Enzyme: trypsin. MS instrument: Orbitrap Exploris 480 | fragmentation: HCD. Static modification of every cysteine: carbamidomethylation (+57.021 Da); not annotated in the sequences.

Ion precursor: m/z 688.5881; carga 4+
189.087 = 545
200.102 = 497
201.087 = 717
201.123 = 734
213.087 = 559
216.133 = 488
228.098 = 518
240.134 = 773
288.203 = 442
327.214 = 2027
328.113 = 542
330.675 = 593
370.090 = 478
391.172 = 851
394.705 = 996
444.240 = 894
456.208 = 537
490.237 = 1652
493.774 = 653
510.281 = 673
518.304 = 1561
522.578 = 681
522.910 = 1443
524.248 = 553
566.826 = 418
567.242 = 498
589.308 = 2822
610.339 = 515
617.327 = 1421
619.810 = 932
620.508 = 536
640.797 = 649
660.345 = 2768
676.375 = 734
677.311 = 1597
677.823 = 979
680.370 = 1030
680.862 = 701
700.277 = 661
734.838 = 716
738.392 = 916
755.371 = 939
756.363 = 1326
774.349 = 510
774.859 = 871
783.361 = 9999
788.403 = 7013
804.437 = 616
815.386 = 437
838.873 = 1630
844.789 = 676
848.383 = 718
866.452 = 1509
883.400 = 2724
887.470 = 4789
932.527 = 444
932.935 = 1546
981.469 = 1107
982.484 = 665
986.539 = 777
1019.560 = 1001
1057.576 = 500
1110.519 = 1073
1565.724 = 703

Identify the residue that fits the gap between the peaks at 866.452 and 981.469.
Gap: 115.017 | Match: aspartate (D) | Residue mass: 115.027

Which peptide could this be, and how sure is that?
1) (pyro)-QAAHVVAQVVAEPDDKEDQGYGTGKR (99%)

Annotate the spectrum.
y5	518.304
y7	738.392
y8	866.452
y9	981.469
y10	1110.519
y11^2	619.810
y13^2	734.838
y14	1565.724
y14^2	783.361
y14^3	522.578
y16^2	883.400
y17^2	932.935
b4	391.172
b5	490.237
b6	589.308
b7	660.345
b7^2	330.675
b8	788.403
b8^2	394.705
b9	887.470
b9^2	444.240
b10	986.539
b10^2	493.774
b11	1057.576
y14-H2O^2	774.349
y15-H2O^2	838.873
int(AQ)	200.102
int(AE)	201.087
int(PD)	213.087
int(PDD)	328.113
int(PDDK)	456.208
int(PDDKED)	700.277

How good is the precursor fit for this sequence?
Theoretical m/z 688.5888; mass error -1.0 ppm.